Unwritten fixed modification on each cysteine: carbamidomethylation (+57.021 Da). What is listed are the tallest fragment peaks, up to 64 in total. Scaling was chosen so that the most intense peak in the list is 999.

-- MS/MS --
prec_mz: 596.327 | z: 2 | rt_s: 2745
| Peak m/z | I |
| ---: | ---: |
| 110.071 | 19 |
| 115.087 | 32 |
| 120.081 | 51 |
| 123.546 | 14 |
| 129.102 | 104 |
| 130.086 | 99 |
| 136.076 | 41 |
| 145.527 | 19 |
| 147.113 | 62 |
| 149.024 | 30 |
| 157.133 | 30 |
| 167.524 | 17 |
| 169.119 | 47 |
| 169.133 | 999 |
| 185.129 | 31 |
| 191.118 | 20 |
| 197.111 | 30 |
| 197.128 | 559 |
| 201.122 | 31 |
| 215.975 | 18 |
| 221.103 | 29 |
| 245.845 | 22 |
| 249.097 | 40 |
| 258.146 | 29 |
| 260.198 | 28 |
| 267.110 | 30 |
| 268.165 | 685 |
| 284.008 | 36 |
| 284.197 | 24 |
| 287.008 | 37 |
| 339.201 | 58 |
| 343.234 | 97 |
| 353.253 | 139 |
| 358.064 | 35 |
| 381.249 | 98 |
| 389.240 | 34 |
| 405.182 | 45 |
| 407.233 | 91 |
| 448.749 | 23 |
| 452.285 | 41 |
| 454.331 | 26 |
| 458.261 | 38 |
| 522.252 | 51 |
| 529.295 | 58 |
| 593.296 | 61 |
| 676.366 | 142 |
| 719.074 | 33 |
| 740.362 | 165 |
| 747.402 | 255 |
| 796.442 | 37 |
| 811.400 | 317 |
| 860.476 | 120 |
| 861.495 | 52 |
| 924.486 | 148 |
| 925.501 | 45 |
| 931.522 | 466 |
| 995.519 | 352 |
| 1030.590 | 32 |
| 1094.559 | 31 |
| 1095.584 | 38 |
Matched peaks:
- 147.113: y1 +K
- 260.198: y2 +L
- 407.233: y3 +M(+15.99)
- 522.252: y4 +D
- 593.296: y5 +A
- 740.362: y6 +F
- 811.400: y7 +A
- 924.486: y8 +I
- 995.519: y9 +A
- 197.128: b2 +PV
- 268.165: b3 +A
- 381.249: b4 +I
- 452.285: b5 +A
- 129.102: y1-H2O
- 130.086: y1-NH3
- 343.234: y3-CH4SO
- 458.261: y4-CH4SO
- 529.295: y5-CH4SO
- 676.366: y6-CH4SO
- 747.402: y7-CH4SO
- 931.522: y9-CH4SO
- 1030.590: y10-CH4SO
- 169.133: a2
- 353.253: a4
- 157.133: internal-AI-CO
- 185.129: internal-AI
- 284.197: internal-VAI
- 120.081: F immonium
Interpretation: PVAIAFADM(+15.99)LK
Match confidence: 99%
Chemical formula: C55H90N12O15S; Calculated mass: 1190.6369 Da; Matched intensity: 82%; From protein: Tropomodulin-2 (TMOD2, Q9NZR1); Position in protein: 241-251; Species: Homo sapiens; Neutral mass: 1190.639 Da; Order taken from the database: P1-V2

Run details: Organism(s): Homo sapiens. Fragmented using HCD.